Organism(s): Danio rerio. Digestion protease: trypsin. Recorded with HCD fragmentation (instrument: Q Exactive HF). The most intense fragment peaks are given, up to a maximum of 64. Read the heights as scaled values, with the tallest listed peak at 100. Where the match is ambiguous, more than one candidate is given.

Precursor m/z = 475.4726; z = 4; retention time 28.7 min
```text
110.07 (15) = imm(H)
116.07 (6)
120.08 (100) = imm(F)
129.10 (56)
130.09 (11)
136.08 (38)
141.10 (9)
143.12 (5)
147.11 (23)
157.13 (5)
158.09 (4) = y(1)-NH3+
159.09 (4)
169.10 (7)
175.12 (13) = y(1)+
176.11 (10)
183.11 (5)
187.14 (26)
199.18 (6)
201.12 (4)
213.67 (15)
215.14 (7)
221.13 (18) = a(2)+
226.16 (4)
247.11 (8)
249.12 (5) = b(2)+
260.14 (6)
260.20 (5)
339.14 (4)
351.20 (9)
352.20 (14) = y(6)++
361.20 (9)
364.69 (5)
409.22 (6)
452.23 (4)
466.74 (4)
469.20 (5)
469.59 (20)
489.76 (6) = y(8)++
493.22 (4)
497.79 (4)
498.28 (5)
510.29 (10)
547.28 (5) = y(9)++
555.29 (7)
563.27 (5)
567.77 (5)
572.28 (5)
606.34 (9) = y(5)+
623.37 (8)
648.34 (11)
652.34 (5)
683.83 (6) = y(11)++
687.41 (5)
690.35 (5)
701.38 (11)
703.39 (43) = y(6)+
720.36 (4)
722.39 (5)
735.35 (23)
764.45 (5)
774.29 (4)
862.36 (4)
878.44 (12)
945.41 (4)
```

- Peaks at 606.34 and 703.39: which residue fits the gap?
  Gap 97.05: proline (P), residue mass 97.05.

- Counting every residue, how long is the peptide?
  Length: 15 residues.

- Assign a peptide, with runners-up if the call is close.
  FTM[Oxidation]HC[Carbamidomethyl]LDM[Oxidation]KPGFINR
Chance of being right: 99%